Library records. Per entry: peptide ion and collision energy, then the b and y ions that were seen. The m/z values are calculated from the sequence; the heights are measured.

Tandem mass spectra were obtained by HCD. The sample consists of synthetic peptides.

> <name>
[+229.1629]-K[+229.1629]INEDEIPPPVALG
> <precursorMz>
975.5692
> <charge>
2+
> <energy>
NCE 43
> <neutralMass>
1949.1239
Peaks
(1300.751,5.3) [b7]
(1187.667,49.1) [b6]
(1058.625,100.0) [b5]
(943.598,12.3) [b4]
(814.555,15.8) [b3]
(700.512,17.5) [b2]
(699.406,3.5) [b8(2+)]
(650.879,12.3) [b7(2+)]
(650.387,21.1) [y7]
(587.428,94.8) [b1]
(553.334,96.5) [y6]
(456.282,22.8) [y5]
(260.160,5.3) [y3]
(189.123,10.5) [y2]

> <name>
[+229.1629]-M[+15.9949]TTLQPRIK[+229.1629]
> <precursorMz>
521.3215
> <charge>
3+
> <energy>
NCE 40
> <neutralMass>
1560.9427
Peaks
(1084.704,2.0) [y7]
(983.656,2.0) [y6]
(870.572,4.0) [y5]
(820.444,1.0) [b5]
(742.514,8.0) [y4]
(692.385,4.0) [b4]
(593.379,30.0) [y8(2+)]
(579.301,9.0) [b3]
(542.856,100.0) [y7(2+)]
(537.302,1.0) [b7(2+)]
(492.332,19.0) [y6(2+)]
(489.360,29.0) [y2]
(478.253,2.0) [b2]
(435.790,4.0) [y5(2+)]
(377.206,2.0) [b1]
(376.276,38.0) [y1]
(371.760,14.0) [y4(2+)]

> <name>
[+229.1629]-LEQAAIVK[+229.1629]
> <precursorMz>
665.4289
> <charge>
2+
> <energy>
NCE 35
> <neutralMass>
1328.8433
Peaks
(987.604,15.0) [y7]
(954.582,17.0) [b7]
(858.561,13.0) [y6]
(855.514,48.0) [b6]
(742.430,100.0) [b5]
(730.502,23.0) [y5]
(671.393,72.0) [b4]
(659.465,31.0) [y4]
(600.355,68.0) [b3]
(588.428,32.0) [y3]
(475.344,64.0) [y2]
(472.297,70.0) [b2]
(376.276,81.0) [y1]
(343.254,55.0) [b1]

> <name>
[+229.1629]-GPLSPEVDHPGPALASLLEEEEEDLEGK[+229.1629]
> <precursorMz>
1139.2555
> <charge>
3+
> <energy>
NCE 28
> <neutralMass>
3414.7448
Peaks
(1748.864,5.0) [y13]
(1548.748,12.0) [y11]
(1492.235,10.0) [b26(2+)]
(1435.664,14.0) [y10]
(1416.703,6.0) [y24(2+)]
(1371.171,18.0) [b24(2+)]
(1313.658,6.0) [b23(2+)]
(1306.621,14.0) [y9]
(1303.655,5.0) [y22(2+)]
(1249.137,14.0) [b22(2+)]
(1196.608,13.0) [y20(2+)]
(1184.615,15.0) [b21(2+)]
(1177.579,11.0) [y8]
(1161.610,75.0) [b9]
(1128.078,100.0) [y19(2+)]
(1120.094,18.0) [b20(2+)]
(1055.573,28.0) [b19(2+)]
(1048.536,11.0) [y7]
(1024.551,33.0) [b8]
(991.051,44.0) [b18(2+)]
(934.509,24.0) [b17(2+)]
(919.493,13.0) [y6]
(909.524,5.0) [b7]
(877.967,13.0) [b16(2+)]
(834.451,32.0) [b15(2+)]
(810.456,6.0) [b6]
(798.933,31.0) [b14(2+)]
(790.451,12.0) [y5]
(742.391,14.0) [b13(2+)]
(675.424,24.0) [y4]
(658.346,21.0) [b11(2+)]
(629.835,3.0) [b10(2+)]
(584.361,12.0) [b4]
(581.309,15.0) [b9(2+)]
(562.340,15.0) [y3]
(433.297,24.0) [y2]
(376.276,7.0) [y1]
(287.192,7.0) [b1]

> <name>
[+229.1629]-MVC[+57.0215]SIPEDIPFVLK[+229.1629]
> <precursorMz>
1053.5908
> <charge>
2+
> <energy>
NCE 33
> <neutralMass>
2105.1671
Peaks
(1745.971,1.0) [y13]
(1730.906,2.0) [b13]
(1646.902,3.0) [y12]
(1617.822,2.0) [b12]
(1518.753,2.0) [b11]
(1486.872,3.0) [y11]
(1399.840,3.0) [y10]
(1286.756,59.0) [y9]
(1274.632,17.0) [b9]
(1189.703,2.0) [y8]
(1161.548,29.0) [b8]
(1060.660,7.0) [y7]
(1046.521,5.0) [b7]
(945.633,29.0) [y6]
(832.549,72.0) [y5]
(820.426,100.0) [b5]
(735.497,3.0) [y4]
(707.342,62.0) [b4]
(620.310,22.0) [b3]
(588.428,17.0) [y3]
(489.360,36.0) [y2]
(460.279,35.0) [b2]
(376.276,51.0) [y1]
(361.211,38.0) [b1]